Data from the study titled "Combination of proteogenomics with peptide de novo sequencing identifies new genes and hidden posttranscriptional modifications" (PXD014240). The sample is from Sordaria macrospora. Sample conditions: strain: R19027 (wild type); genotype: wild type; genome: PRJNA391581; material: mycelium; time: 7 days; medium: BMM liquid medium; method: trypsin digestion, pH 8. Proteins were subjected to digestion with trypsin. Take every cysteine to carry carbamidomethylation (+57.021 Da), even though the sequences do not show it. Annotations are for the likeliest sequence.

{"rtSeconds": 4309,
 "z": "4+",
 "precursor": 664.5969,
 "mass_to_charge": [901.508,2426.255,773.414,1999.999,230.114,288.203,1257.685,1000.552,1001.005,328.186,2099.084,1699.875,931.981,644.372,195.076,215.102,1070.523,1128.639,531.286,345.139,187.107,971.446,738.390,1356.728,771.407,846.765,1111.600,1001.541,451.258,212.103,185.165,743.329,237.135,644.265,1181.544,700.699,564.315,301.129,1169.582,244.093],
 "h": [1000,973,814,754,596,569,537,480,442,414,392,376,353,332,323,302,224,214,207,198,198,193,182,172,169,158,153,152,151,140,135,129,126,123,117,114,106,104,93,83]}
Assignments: y2 +IR 288.20 | y4 +NE 531.29 | y5 +L 644.37 | y6 +E 773.41 | y7 +K 901.51 | y7++ 451.26 | y9 +QV 1128.64 | y10 +E 1257.69 | y11 +V 1356.73 | y14 +DEV 1699.88 | y15++ +Y 931.98 | y16 +H 2000.00 | y17 +V 2099.08 | y20 +DVI 2426.26 | b2 +TQ 230.11 | b3 +D 345.14 | y9-NH3 1111.60 | b2-H2O 212.10 | internal DV-CO 187.11 | internal DV 215.10 | internal VH 237.14 | internal QD 244.09 | internal HY 301.13 | internal DVI 328.19
Best match: TQDVIVHYDEVVEQVKELNEIR
Assignment confidence: 99%
Precursor error: +1.3 ppm; Bond coverage: 14 of 21; Observed mass: 2654.358 Da; Order not fixed by the main ion series: T1-Q2, V4-I5, D9-V11, Q14-V15, N19-E20, I21-R22